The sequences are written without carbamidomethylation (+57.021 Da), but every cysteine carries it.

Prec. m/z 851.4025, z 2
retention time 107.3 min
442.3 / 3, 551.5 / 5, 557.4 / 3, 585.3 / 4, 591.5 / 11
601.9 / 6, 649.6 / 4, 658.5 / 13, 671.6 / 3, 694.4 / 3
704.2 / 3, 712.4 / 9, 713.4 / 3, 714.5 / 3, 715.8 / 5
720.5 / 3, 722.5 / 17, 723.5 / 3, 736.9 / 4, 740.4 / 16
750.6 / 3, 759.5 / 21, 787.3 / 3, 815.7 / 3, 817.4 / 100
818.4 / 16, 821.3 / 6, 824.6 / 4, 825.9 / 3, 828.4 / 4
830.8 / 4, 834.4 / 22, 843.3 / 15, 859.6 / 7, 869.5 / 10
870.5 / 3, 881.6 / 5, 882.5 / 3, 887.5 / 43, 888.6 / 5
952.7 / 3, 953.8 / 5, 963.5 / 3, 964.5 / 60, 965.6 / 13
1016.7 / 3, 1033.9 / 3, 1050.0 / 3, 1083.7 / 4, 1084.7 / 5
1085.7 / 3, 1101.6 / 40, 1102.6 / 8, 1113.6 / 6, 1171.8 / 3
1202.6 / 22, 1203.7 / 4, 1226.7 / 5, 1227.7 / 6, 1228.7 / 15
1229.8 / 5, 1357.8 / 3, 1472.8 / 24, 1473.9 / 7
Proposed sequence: ETMIGSMAYYISHAK (good, 90%)
Chemical formula: C75H116N18O23S2
Monoisotopic mass: 1700.7902 Da
Precursor error: +0.1 ppm
Backbone bonds with an ion: 5 of 14
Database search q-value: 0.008
Explained peaks:
442.3 / 3 y4, 551.5 / 5 n/a, 557.4 / 3 n/a, 585.3 / 4 n/a, 591.5 / 11 n/a
601.9 / 6 n/a, 649.6 / 4 n/a, 658.5 / 13 n/a, 671.6 / 3 n/a, 694.4 / 3 n/a
704.2 / 3 n/a, 712.4 / 9 n/a, 713.4 / 3 n/a, 714.5 / 3 n/a, 715.8 / 5 n/a
720.5 / 3 n/a, 722.5 / 17 n/a, 723.5 / 3 n/a, 736.9 / 4 n/a, 740.4 / 16 n/a
750.6 / 3 n/a, 759.5 / 21 n/a, 787.3 / 3 n/a, 815.7 / 3 n/a, 817.4 / 100 n/a
818.4 / 16 n/a, 821.3 / 6 b8, 824.6 / 4 n/a, 825.9 / 3 n/a, 828.4 / 4 n/a
830.8 / 4 n/a, 834.4 / 22 n/a, 843.3 / 15 precursor-NH3(2+), 859.6 / 7 n/a, 869.5 / 10 n/a
870.5 / 3 n/a, 881.6 / 5 y7, 882.5 / 3 y7 isotope, 887.5 / 43 n/a, 888.6 / 5 n/a
952.7 / 3 y8, 953.8 / 5 n/a, 963.5 / 3 n/a, 964.5 / 60 n/a, 965.6 / 13 n/a
1016.7 / 3 n/a, 1033.9 / 3 n/a, 1050.0 / 3 n/a, 1083.7 / 4 y9, 1084.7 / 5 n/a
1085.7 / 3 n/a, 1101.6 / 40 n/a, 1102.6 / 8 n/a, 1113.6 / 6 n/a, 1171.8 / 3 n/a
1202.6 / 22 n/a, 1203.7 / 4 n/a, 1226.7 / 5 n/a, 1227.7 / 6 y11, 1228.7 / 15 n/a
1229.8 / 5 n/a, 1357.8 / 3 n/a, 1472.8 / 24 n/a, 1473.9 / 7 n/a

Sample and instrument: The sample comes from Staphylococcus aureus subsp. aureus str. Newman. Digestion protease: trypsin. The spectra were recorded with CID fragmentation. The fragment scans are low resolution (about ±0.5 m/z).